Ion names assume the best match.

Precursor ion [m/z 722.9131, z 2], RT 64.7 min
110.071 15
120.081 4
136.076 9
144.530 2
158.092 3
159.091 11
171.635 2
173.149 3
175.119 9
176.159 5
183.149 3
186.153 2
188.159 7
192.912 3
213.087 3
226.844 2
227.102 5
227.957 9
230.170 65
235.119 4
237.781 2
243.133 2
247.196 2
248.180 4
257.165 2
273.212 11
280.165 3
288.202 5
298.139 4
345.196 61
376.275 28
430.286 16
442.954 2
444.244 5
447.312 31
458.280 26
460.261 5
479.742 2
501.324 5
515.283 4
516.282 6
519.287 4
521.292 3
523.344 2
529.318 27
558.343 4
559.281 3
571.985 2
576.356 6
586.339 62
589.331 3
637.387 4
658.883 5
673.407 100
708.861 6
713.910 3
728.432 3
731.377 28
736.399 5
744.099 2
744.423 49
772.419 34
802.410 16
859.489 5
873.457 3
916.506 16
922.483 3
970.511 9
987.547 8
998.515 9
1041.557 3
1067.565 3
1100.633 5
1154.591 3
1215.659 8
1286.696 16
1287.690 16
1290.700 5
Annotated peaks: 376.275: y1, 447.312: y2, 576.356: y3, 673.407: y4, 859.489: y5, 916.506: y6, 987.547: y7, 1100.633: y8, 345.196: b1, 458.280: b2, 529.318: b3, 586.339: b4, 772.419: b5, 998.515: b7, 558.343: y3-H2O, 970.511: y7-NH3, 430.286: a2, 501.324: a3, 744.423: a5, 713.910: prec-H2O(2+), 227.102: internal-PE, 298.139: internal-PEA, 159.091: Imm-W, 230.170: intact tag
Ranking:
1. [+229.1629]-DLAGWPEAK[+229.1629] (99%)
Modifications: a TMT 6/10/11-plex tag on the N-terminus and a TMT 6/10/11-plex tag on K9
Molecular formula: C61[13C]8H107N13[15N]2O18
Mass error: -0.8 ppm
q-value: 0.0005
Neutral mass: 1443.812 Da

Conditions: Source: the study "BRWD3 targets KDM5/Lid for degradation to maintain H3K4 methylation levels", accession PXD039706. This one is from Drosophila melanogaster. Experimental condition: material: embryos; time: 18-24 h after egg laying; extract: anti-HA immunoprecipitation; mixed conditions: BRWD3-HA IP and Oregon-R control IP, 3 replicates each. The digesting enzyme was trypsin. Peptides were fragmented with HCD and the spectra were recorded on Orbitrap Fusion.